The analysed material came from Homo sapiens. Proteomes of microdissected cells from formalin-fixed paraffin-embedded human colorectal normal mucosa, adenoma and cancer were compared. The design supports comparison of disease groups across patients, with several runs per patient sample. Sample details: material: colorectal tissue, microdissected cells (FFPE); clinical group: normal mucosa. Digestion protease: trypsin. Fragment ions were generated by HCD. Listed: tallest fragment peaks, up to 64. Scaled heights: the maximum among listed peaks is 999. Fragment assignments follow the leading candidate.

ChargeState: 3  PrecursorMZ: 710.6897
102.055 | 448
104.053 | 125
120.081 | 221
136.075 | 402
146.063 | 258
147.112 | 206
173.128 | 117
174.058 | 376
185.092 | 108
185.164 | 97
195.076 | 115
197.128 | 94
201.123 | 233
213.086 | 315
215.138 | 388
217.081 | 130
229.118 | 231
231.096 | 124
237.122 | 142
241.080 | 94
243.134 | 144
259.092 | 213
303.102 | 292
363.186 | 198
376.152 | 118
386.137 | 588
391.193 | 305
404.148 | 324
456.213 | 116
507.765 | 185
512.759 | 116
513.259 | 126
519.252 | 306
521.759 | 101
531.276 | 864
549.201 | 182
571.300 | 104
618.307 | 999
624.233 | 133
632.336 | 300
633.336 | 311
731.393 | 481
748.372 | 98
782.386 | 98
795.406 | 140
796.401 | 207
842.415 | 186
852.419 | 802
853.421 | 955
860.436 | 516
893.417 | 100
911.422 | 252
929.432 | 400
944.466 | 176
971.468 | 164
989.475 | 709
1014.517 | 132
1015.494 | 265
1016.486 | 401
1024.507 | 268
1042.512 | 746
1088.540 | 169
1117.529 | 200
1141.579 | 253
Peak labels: y1+ (147.112), y3+ (363.186), y5+ (531.276), y6+ (618.307), y7+ (731.393), y8+ (860.436), y9+ (989.475), y10+ (1088.540), y17++ (944.466), b2+ (243.134), b8+ (929.432), b9+ (1042.512), b9++ (521.759), b10+ (1141.579), b10++ (571.300), y5-H2O+ (513.259), y9-H2O+ (971.468), b8-H2O+ (911.422), b8-H2O++ (456.213), b9-H2O+ (1024.507), b9-H2O++ (512.759), b13-NH3++ (748.372), a1+ (102.055), a2+ (215.138), a9+ (1014.517), int. SL-CO (173.128), int. SP (185.092), int. SL (201.123), int. ES (217.081), int. VE (229.118), int. EE-CO (231.096), int. EE-H2O (241.080), int. EE (259.092)
Hits:
1. EINAREESLVEELSPASEK (confident)
Calculated mass: 2129.0488 Da
Precursor mass error: -0.7 ppm
Explained intensity: 52%
Order taken from the database: E1-I2, N3-S8, P15-A16, S17-E18